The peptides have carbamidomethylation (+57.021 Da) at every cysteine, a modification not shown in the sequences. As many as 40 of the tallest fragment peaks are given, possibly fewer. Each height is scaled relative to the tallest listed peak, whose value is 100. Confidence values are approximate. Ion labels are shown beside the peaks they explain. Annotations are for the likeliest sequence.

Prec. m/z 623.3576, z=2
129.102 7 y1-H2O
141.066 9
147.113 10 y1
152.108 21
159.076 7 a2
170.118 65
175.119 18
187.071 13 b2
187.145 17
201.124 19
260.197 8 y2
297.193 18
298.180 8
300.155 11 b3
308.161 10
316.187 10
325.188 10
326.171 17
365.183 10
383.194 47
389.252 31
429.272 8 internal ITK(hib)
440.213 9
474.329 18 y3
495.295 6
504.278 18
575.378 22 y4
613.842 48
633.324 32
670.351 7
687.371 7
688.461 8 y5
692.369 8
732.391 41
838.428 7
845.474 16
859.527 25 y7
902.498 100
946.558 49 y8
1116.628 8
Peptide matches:
#1 ADISGNITK(hib)IK	90%
Calculated mass: 1244.6976 Da | Bonds covered: 8 of 10 | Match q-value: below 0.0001 | Protein: Glycolipid transfer protein (Gltp, Q9JL62) | Protein positions: 47-57 | Organism: Mus musculus | Neutral mass: 1244.701 Da | Order not fixed by the main ion series: A1-D2, G5-N6

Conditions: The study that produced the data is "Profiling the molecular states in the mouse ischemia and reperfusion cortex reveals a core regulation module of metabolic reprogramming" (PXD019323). Material from Mus musculus was analysed. Digestion protease: trypsin. Instrument: Q Exactive Plus, HCD.